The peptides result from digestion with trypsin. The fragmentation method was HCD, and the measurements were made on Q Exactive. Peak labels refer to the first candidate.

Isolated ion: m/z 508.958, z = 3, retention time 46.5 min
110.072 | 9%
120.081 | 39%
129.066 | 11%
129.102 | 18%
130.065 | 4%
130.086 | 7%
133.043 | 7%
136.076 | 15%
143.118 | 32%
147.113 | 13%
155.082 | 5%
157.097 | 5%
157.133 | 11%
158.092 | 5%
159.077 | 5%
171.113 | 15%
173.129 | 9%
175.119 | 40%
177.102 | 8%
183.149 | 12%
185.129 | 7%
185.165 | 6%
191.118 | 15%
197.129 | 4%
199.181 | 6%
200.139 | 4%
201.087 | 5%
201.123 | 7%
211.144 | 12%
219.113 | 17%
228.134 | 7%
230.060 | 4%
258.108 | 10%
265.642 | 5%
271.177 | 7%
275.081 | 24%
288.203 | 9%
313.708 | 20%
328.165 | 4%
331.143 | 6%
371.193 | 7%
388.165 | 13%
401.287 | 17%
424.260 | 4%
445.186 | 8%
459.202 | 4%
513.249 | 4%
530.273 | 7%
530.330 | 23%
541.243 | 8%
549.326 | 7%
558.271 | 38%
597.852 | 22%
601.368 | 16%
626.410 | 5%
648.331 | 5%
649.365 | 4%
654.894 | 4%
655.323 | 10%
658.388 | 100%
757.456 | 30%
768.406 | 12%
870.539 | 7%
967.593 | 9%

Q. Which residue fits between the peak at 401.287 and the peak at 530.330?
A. The difference is 129.043, which corresponds to glutamate (E), residue mass 129.043.

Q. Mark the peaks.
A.
  175.119 y1 +R
  288.203 y2 +I
  401.287 y3 +L
  530.330 y4 +E
  601.368 y5 +A
  658.388 y6 +G
  757.456 y7 +V
  870.539 y8 +L
  967.593 y9 +P
  171.113 b2 +AV
  331.143 b3 +C[+57.0215]
  445.186 b4 +N
  558.271 b5 +L
  655.323 b6 +P
  768.406 b7 +L
  158.092 y1-NH3
  271.177 y2-NH3
  541.243 b5-NH3
  143.118 a2
  530.273 a5
  129.066 internal GA
  129.102 internal VG-CO
  157.097 internal VG
  183.149 internal LP-CO
  200.139 internal NL-CO
  201.087 internal AE
  211.144 internal LP
  228.134 internal NL
  258.108 internal GAE
  275.081 internal C[+57.0215]N
  371.193 internal GAEL
  388.165 internal C[+57.0215]NL
  133.043 immonium C(cam)

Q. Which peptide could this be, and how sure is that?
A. AVC[+57.0215]NLPLVGAELIR
Confidence: 99%

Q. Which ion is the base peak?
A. The peak at m/z 658.388 comes from y6, that is, the last 6 residues (GAELIR), charge 1+.

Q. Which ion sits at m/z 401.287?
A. Ion: y3. m/z: 401.287. Corresponds to the last 3 residues (LIR), charge 1+.

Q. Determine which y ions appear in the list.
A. y1, y2, y3, y4, y5, y6, y7, y8 and y9.

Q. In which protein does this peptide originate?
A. N5-carboxyaminoimidazole ribonucleotide synthase (purK, B6EP26), residues 287 to 300.